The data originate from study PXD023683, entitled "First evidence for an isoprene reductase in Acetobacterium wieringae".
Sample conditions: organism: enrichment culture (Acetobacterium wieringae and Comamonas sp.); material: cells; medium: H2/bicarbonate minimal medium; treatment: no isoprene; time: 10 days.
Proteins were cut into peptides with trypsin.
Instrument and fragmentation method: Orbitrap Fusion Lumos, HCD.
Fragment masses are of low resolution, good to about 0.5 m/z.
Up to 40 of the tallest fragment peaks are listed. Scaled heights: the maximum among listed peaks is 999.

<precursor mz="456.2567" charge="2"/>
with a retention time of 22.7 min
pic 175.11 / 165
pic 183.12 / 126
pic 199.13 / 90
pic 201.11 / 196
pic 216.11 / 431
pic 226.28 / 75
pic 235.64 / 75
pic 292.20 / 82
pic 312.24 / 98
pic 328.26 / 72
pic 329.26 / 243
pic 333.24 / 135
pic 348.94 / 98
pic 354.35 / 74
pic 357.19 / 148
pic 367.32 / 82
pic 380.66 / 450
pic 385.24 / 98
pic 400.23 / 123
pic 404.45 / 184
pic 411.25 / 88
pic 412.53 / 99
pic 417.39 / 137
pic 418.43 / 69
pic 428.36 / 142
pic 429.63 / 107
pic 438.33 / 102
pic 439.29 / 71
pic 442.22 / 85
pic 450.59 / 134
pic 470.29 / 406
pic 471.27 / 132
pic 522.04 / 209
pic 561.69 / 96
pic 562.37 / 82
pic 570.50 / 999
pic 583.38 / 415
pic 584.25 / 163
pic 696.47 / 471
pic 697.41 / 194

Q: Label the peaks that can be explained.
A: 175.11: y1; 199.13: b2-NH3; 216.11: b2; 235.64: y4^2; 292.20: y5^2; 312.24: b3-NH3; 329.26: b3; 333.24: y3; 348.94: y6^2; 442.22: b4; 470.29: y4; 471.27: y4 isotope; 562.37: b5-NH3; 583.38: y5; 584.25: y5 isotope; 696.47: y6; 697.41: y6 isotope

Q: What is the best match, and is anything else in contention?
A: SQLLHSAR, 99%

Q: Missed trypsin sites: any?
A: Count: 0.